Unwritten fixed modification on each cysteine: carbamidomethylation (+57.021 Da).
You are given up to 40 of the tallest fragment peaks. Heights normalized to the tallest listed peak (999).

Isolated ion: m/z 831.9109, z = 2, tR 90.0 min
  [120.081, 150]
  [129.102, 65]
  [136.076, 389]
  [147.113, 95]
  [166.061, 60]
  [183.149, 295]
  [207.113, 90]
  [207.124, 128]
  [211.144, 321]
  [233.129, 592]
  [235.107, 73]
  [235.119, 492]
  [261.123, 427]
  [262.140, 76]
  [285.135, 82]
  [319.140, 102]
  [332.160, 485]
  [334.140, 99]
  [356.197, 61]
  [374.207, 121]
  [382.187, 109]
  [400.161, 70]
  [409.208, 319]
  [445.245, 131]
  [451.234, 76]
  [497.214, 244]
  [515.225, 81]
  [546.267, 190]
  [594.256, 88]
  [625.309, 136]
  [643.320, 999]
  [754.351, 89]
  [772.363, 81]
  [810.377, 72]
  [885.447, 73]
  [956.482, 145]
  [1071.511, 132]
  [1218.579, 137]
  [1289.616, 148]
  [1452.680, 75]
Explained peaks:
m/z 147.113: y1 +K
m/z 262.140: y2 +D
m/z 409.208: y3 +F
m/z 546.267: y4 +H
m/z 643.320: y5 +P
m/z 772.363: y6 +E
m/z 885.447: y7 +L
m/z 956.482: y8 +A
m/z 1071.511: y9 +D
m/z 1218.579: y10 +F
m/z 1289.616: y11 +A
m/z 1452.680: y12 +Y
m/z 211.144: b2 +LP
m/z 374.207: b3 +Y
m/z 445.245: b4 +A
m/z 129.102: y1-H2O
m/z 625.309: y5-H2O
m/z 754.351: y6-H2O
m/z 356.197: b3-H2O
m/z 183.149: a2
m/z 207.113: int(YA-CO)
m/z 207.124: int(PH-CO)
m/z 233.129: int(PY-CO)
m/z 235.107: int(YA)
m/z 235.119: int(PH)
m/z 261.123: int(PY)
m/z 285.135: int(HF)
m/z 332.160: int(PYA)
m/z 334.140: int(AFD)
m/z 382.187: int(PHF)
m/z 400.161: int(HFD)
m/z 497.214: int(PHFD)
m/z 594.256: int(PYAFD)
m/z 120.081: F immonium
m/z 136.076: Y immonium
Rank 1: LPYAFDALEPHFDK
Assignment confidence: confident
Lower-ranked matches: none
Elemental formula: C80H111N17O22
Calculated monoisotopic mass: 1661.8090 Da
Mass error: -1.0 ppm
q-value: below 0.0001
From protein: Superoxide dismutase [Mn/Fe] 1 (sodA, P0A0J1)
Measured neutral mass: 1661.807 Da
Residues the ladder does not order: L1-P2

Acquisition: The sample analysed here came from Staphylococcus aureus. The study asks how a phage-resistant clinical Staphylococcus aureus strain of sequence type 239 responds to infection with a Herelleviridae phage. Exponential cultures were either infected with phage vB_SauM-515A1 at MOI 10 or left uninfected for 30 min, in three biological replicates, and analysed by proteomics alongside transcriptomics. Proteins were subjected to digestion with trypsin. MS/MS acquired on Q Exactive HF.